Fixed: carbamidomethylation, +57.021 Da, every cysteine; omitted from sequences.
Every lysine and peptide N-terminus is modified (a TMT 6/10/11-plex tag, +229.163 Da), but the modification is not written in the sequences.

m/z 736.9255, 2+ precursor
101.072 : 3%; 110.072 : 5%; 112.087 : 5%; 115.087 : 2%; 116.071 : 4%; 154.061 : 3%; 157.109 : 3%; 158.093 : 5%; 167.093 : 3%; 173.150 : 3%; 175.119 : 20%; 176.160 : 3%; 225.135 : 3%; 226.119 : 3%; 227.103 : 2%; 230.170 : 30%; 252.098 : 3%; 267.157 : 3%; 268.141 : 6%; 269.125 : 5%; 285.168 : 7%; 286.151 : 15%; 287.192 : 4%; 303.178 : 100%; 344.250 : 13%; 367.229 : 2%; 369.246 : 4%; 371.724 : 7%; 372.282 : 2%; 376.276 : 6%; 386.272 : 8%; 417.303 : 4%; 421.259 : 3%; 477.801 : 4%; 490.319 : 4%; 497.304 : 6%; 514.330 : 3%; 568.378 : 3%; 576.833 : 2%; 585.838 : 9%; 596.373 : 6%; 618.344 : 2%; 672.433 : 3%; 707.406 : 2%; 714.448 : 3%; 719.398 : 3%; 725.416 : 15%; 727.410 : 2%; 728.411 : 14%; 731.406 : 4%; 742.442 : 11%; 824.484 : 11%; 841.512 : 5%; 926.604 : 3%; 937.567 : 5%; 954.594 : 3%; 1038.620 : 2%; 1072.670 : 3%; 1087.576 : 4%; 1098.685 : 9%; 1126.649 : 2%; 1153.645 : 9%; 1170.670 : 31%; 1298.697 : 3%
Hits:
1. RQVEVLTN[+0.9840]QR, confident, 99%
Mods: deamidation on N8
Elemental formula: C59[13C]4H110N19[15N]O20
Calculated monoisotopic mass: 1471.8310 Da
Precursor mass error: +3.7 ppm
Explained intensity: 73%
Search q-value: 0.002
Protein's organism: Mus musculus
Order taken from the database: V3-E4, T7-N8
Fragment annotation:
101.072 : 3% [immonium Q]; 110.072 : 5% [?]; 112.087 : 5% [immonium R-NH3]; 115.087 : 2% [?]; 116.071 : 4% [?]; 154.061 : 3% [?]; 157.109 : 3% [y1-H2O]; 158.093 : 5% [y1-NH3]; 167.093 : 3% [?]; 173.150 : 3% [?]; 175.119 : 20% [y1]; 176.160 : 3% [?]; 225.135 : 3% [?]; 226.119 : 3% [?]; 227.103 : 2% [?]; 230.170 : 30% [cleaved tag]; 252.098 : 3% [?]; 267.157 : 3% [?]; 268.141 : 6% [?]; 269.125 : 5% [?]; 285.168 : 7% [y2-H2O]; 286.151 : 15% [y2-NH3]; 287.192 : 4% [?]; 303.178 : 100% [y2]; 344.250 : 13% [?]; 367.229 : 2% [?]; 369.246 : 4% [?]; 371.724 : 7% [?]; 372.282 : 2% [?]; 376.276 : 6% [?]; 386.272 : 8% [b1]; 417.303 : 4% [?]; 421.259 : 3% [b5++]; 477.801 : 4% [b6++]; 490.319 : 4% [?]; 497.304 : 6% [b2-NH3]; 514.330 : 3% [b2]; 568.378 : 3% [?]; 576.833 : 2% [b8-H2O++]; 585.838 : 9% [b8++]; 596.373 : 6% [b3-NH3]; 618.344 : 2% [?]; 672.433 : 3% [?]; 707.406 : 2% [?]; 714.448 : 3% [a4]; 719.398 : 3% [?]; 725.416 : 15% [b4-NH3]; 727.410 : 2% [?]; 728.411 : 14% [prec-NH3++]; 731.406 : 4% [y6]; 742.442 : 11% [b4]; 824.484 : 11% [b5-NH3]; 841.512 : 5% [b5]; 926.604 : 3% [a6]; 937.567 : 5% [b6-NH3]; 954.594 : 3% [b6]; 1038.620 : 2% [b7-NH3]; 1072.670 : 3% [?]; 1087.576 : 4% [y9]; 1098.685 : 9% [?]; 1126.649 : 2% [?]; 1153.645 : 9% [b8-NH3]; 1170.670 : 31% [b8]; 1298.697 : 3% [?]

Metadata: The material is from Mus musculus. Conditions of this sample: material: skeletal muscle. Digestion protease: trypsin. The peptides were measured on Q Exactive HF.